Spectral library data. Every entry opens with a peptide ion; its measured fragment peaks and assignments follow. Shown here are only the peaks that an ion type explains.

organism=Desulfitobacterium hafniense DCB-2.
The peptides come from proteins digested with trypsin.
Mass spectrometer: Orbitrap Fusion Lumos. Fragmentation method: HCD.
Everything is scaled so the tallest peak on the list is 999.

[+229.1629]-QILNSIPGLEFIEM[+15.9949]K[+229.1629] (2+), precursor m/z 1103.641
155.082	71	internal PG
230.171	732	whole tag
268.167	63	internal IPG
330.236	278	a1
358.231	999	b1
376.278	229	y1
397.210	213	internal PGLE
443.321	203	a2
459.317	296	y2-CH4SO
471.316	678	b2
544.280	176	internal PGLEF
556.407	78	a3
584.401	393	b3
588.359	266	y3-CH4SO
652.359	71	y3
657.364	81	internal PGLEFI
670.450	90	a4
698.445	572	b4
701.445	149	y4-CH4SO
757.482	259	a5
767.466	249	b5-H2O
785.477	784	b5
848.513	129	y5-CH4SO
870.566	217	a6
880.552	162	b6-H2O
898.561	343	b6
977.558	89	y6-CH4SO
1244.715	627	y9-CH4SO
1245.719	859	y9-CH4SO+i
1308.717	74	y9
1309.719	82	y9+i
Certainty: high, 99%

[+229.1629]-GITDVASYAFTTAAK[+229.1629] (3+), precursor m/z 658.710
120.082	437	imm(F)
136.077	999	imm(Y)
230.172	725	whole tag
376.279	462	y1
400.280	111	b2
447.318	703	y2
518.355	477	y3
616.357	662	b4
619.404	279	y4
715.426	461	b5
720.451	290	y5
786.464	391	b6
855.486	931	b7-H2O
867.522	116	y6
873.496	547	b7
1107.598	324	b9
Certainty: high, 99%

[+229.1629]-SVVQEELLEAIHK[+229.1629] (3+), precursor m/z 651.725
102.056	154	imm(E)
110.072	205	imm(H)
227.177	55	internal LL
230.172	313	whole tag
241.084	137	internal EE-H2O
243.136	94	internal EL
257.173	449	y2²⁺
258.111	97	internal QE
259.095	103	internal EE
313.716	113	y3²⁺
317.205	105	b1
376.279	613	y1
388.279	78	a2
404.752	67	y5-H2O²⁺
416.275	277	b2
513.340	923	y2
515.344	463	b3
626.424	215	y3
643.403	375	b4
697.462	259	y4
744.451	75	a5
772.447	411	b5
826.505	209	y5
873.496	78	a6
901.490	999	b6
939.591	128	y6
986.583	66	a7
1014.575	534	b7
1127.661	94	b8
1256.704	81	b9
1257.706	92	b9+i
1327.737	74	b10
Certainty: high, 99%

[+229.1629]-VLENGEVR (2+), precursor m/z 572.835
102.056	101	imm(E)
158.094	184	y1-NH3
175.120	727	y1
230.172	921	whole tag
257.163	253	y2-NH3
274.189	999	y2
301.117	87	internal ENG
301.246	338	a1
329.241	382	b1
442.326	318	b2
543.374	68	a3
557.272	99	y5-NH3
685.414	202	b4
703.342	134	y6
742.435	395	b5
816.426	464	y7
843.484	401	a6
854.452	106	b6-NH3
871.478	890	b6
Certainty: high, 99%

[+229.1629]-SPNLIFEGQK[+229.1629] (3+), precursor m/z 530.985
120.082	541	imm(F)
230.172	560	whole tag
249.126	129	internal FE-CO
277.121	122	internal FE
317.205	179	b1
376.279	565	y1
487.313	85	y2-NH3
500.308	79	a3
504.339	147	y2
528.303	937	b3
561.361	603	y3
613.392	511	a4
641.388	999	b4
672.394	76	y4-H2O
690.404	255	y4
726.477	90	a5
754.472	382	b5
837.473	354	y5
Certainty: high, 99%

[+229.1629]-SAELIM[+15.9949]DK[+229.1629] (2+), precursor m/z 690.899
230.172	521	whole tag
289.210	69	a1
317.205	127	b1
360.247	33	a2
376.279	330	y1
388.242	99	b2
489.290	91	a3
491.306	86	y2
517.286	413	b3
574.344	204	y3-CH4SO
602.376	91	a4
630.371	340	b4
658.900	999	prec-CH4SO²⁺
687.429	115	y4-CH4SO
715.460	212	a5
743.455	198	b5
800.514	74	y5-CH4SO
826.493	47	b6-CH4SO
929.557	47	y6-CH4SO
941.519	162	b7-CH4SO
1000.595	59	y7-CH4SO
Certainty: high, 99%